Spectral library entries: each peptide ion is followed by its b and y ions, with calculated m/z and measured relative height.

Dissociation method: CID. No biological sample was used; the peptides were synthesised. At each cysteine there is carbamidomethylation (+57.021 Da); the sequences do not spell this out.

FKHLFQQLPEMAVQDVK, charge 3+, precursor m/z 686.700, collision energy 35
{207.118, 3} <b3 2+>
{245.137, 11} <y4 2+>
{246.181, 64} <y2>
{276.171, 55} <b2>
{294.671, 12} <y5 2+>
{330.190, 8} <y6 2+>
{337.195, 4} <b5 2+>
{361.208, 20} <y3>
{401.224, 27} <b6 2+>
{413.230, 20} <b3>
{460.231, 25} <y8 2+>
{465.253, 78} <b7 2+>
{489.267, 58} <y4>
{508.758, 608} <y9 2+>
{521.795, 907} <b8 2+>
{526.314, 68} <b4>
{565.300, 74} <y10 2+>
{570.322, 71} <b9 2+>
{588.335, 107} <y5>
{629.329, 85} <y11 2+>
{634.843, 147} <b10 2+>
{659.372, 184} <y6>
{673.382, 75} <b5>
{700.363, 96} <b11 2+>
{735.882, 154} <b12 2+>
{766.893, 25} <y13 2+>
{785.416, 103} <b13 2+>
{790.413, 146} <y7>
{801.441, 48} <b6>
{823.435, 33} <y14 2+>
{849.445, 64} <b14 2+>
{891.964, 226} <y15 2+>
{906.959, 494} <b15 2+>
{919.455, 70} <y8>
{929.499, 87} <b7>
{956.011, 24} <y16 2+>
{956.493, 141} <b16 2+>
{1016.508, 1000} <y9>
{1042.583, 346} <b8>
{1129.592, 54} <y10>
{1139.636, 4} <b9>
{1257.651, 8} <y11>
{1268.679, 5} <b10>
{1385.709, 1} <y12>
{1532.778, 3} <y13>
{1569.825, 1} <b13>

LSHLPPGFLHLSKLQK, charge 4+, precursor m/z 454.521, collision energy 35
{138.089, 2} <y2 2+>
{147.113, 15} <y1>
{194.631, 4} <y3 2+>
{201.123, 26} <b2>
{201.799, 3} <y5 3+>
{226.137, 16} <b4 2+>
{239.494, 2} <y6 3+>
{274.663, 139} <b5 2+>
{275.171, 139} <y2>
{285.180, 20} <y7 3+>
{302.195, 25} <y5 2+>
{323.190, 79} <b6 2+>
{338.182, 180} <b3>
{351.700, 31} <b7 2+>
{358.737, 32} <y6 2+>
{367.206, 31} <b10 3+>
{371.897, 60} <y9 3+>
{388.255, 20} <y3>
{404.901, 332} <b11 3+>
{423.256, 201} <y11 3+>
{425.235, 47} <b8 2+>
{427.266, 109} <y7 2+>
{476.610, 5} <b13 3+>
{481.777, 9} <b9 2+>
{483.808, 90} <y8 2+>
{493.301, 64} <y13 3+>
{514.305, 13} <b14 3+>
{516.350, 14} <y4>
{538.987, 201} <y14 3+>
{548.319, 120} <b5>
{550.306, 71} <b10 2+>
{556.991, 25} <b15 3+>
{557.343, 205} <y9 2+>
{567.998, 443} <y15 3+>
{585.853, 792} <y10 2+>
{603.382, 48} <y5>
{606.848, 14} <b11 2+>
{634.380, 1000} <y11 2+>
{645.372, 6} <b6>
{650.364, 21} <b12 2+>
{682.906, 185} <y12 2+>
{702.393, 32} <b7>
{716.466, 35} <y6>
{739.448, 40} <y13 2+>
{770.954, 1} <b14 2+>
{849.462, 17} <b8>
{851.494, 1} <y15 2+>
{853.525, 8} <y7>
{962.546, 5} <b9>
{966.609, 2} <y8>

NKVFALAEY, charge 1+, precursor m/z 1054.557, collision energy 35
{311.124, 2} <y2>
{342.214, 21} <b3>
{382.161, 10} <y3>
{489.282, 74} <b4>
{495.245, 10} <y4>
{560.319, 147} <b5>
{566.282, 8} <y5>
{673.403, 483} <b6>
{713.350, 63} <y6>
{744.440, 639} <b7>
{812.419, 24} <y7>
{873.483, 1000} <b8>
{940.514, 23} <y8>

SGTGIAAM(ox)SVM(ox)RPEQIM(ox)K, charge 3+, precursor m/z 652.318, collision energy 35
{246.108, 12} <b3>
{268.149, 2} <y4 2+>
{294.148, 3} <y2>
{303.130, 12} <b4>
{332.670, 1} <y5 2+>
{381.197, 3} <y6 2+>
{407.232, 3} <y3>
{416.214, 64} <b5>
{459.247, 45} <y7 2+>
{487.251, 32} <b6>
{532.765, 19} <y8 2+>
{535.291, 9} <y4>
{558.288, 9} <b7>
{582.299, 23} <y9 2+>
{625.815, 105} <y10 2+>
{646.310, 27} <b13 2+>
{664.333, 1} <y5>
{699.333, 79} <y11 2+>
{705.324, 10} <b8>
{734.852, 346} <y12 2+>
{761.386, 24} <y6>
{770.370, 1000} <y13 2+>
{792.356, 5} <b9>
{826.912, 59} <y14 2+>
{831.403, 15} <b16 2+>
{855.423, 290} <y15 2+>
{891.424, 4} <b10>
{904.921, 16} <b17 2+>
{905.947, 30} <y16 2+>
{917.487, 4} <y7>
{934.457, 11} <y17 2+>
{1038.459, 7} <b11>
{1064.523, 1} <y8>
{1163.591, 1} <y9>
{1194.561, 1} <b12>